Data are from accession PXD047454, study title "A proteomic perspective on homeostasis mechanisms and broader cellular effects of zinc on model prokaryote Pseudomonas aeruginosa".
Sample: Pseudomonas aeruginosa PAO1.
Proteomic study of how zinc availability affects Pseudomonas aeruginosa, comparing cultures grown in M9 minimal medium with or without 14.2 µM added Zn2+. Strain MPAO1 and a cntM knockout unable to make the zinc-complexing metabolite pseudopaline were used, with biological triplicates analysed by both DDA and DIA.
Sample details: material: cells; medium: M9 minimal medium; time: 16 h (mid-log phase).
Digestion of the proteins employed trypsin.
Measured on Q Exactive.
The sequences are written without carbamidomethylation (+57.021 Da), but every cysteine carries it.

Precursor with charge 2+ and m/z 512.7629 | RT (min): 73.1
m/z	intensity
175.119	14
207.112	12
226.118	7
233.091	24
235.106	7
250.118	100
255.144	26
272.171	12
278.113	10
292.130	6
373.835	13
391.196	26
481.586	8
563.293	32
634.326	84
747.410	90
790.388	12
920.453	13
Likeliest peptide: NYLAYQPR (near certain, 99%)
Modifications: none
Chemical formula: C47H69N13O13
Calculated monoisotopic mass: 1023.5138 Da
Cleavages seen: 5 of 7
Protein: HTH-type transcriptional regulator GntR (gntR, Q9I1F6)
Species: Pseudomonas aeruginosa
Order not fixed by the main ion series: N1-Y2, Y5-Q6
Fragment ions: 250.118 a2, 747.410 y6, 634.326 y5, 563.293 y4, 255.144 y2-NH3, 391.196 b3, 175.119 y1, 272.171 y2, 207.112 internal AY-CO, 278.113 b2, 235.106 internal AY, 226.118 internal QP, 292.130 internal YQ